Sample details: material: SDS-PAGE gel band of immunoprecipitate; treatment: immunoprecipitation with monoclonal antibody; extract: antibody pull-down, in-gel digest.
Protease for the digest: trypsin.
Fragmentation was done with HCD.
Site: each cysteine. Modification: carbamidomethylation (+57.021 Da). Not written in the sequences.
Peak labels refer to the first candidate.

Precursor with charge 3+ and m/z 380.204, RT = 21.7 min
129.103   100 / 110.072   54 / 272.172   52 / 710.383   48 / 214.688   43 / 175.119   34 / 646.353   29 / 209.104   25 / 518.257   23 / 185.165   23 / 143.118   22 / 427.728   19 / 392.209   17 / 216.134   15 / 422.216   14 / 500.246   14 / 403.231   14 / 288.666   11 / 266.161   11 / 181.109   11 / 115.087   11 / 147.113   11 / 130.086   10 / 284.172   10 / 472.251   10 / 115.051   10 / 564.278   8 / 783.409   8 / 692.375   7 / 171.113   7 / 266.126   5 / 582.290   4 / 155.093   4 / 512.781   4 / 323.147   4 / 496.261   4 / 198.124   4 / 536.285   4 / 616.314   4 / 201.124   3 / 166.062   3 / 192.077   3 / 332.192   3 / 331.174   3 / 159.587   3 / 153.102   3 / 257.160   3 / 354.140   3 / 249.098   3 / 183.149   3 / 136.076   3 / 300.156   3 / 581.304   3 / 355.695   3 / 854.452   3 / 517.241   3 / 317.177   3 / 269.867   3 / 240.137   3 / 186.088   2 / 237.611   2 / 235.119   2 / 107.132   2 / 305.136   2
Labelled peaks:
m/z 175.119: y1
m/z 403.231: y3
m/z 518.257: y4
m/z 646.353: y5
m/z 783.409: y6
m/z 392.209: y6²⁺
m/z 854.452: y7
m/z 427.728: y7²⁺
m/z 512.781: y9²⁺
m/z 115.051: b2
m/z 500.246: y4-H2O
m/z 110.072: imm. H
Proposed peptide: GGGIAHKDLDR (0.99)
Mods: none; Calculated monoisotopic mass: 1137.5891 Da; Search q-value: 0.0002; Protein match: Branched-chain alpha-ketoacid dehydrogenase kinase (BCKDK, O14874); Protein positions: 317-327; Species: Homo sapiens; Neutral mass: 1137.590 Da; Order not fixed by the main ion series: G3-I4, L9-D10